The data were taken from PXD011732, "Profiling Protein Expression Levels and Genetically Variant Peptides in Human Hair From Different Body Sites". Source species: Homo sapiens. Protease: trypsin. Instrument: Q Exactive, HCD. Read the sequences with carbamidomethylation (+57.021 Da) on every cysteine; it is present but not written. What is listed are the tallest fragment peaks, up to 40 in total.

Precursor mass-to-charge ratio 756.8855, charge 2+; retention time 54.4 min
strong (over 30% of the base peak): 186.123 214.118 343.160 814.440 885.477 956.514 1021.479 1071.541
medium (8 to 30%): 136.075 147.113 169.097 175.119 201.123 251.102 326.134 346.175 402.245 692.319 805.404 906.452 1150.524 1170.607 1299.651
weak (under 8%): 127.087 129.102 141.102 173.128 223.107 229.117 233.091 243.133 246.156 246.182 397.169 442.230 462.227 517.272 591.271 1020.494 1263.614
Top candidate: NVEVDAAPTVDLNR, probability 99%
Chemical formula: C63H105N19O24; Mass error: -1.0 ppm; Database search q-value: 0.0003; Protein match: Keratin, type I cuticular Ha1 (KRT31, Q15323); Protein's organism: Homo sapiens; Peptide ends: one end was not made by the enzyme
Marked peaks: 814.44 y7, 186.12 a2, 214.12 b2, 1071.54 y10, 343.16 b3, 885.48 y8, 956.51 y9, 1170.61 y11, 1299.65 y12, 402.25 y3, 175.12 y1, 201.12 int(TV), 326.13 b3-17, 169.10 int(AP), 229.12 int(VE), 517.27 y4, 173.13 int(TV-28), 141.10 int(AP-28), 442.23 b4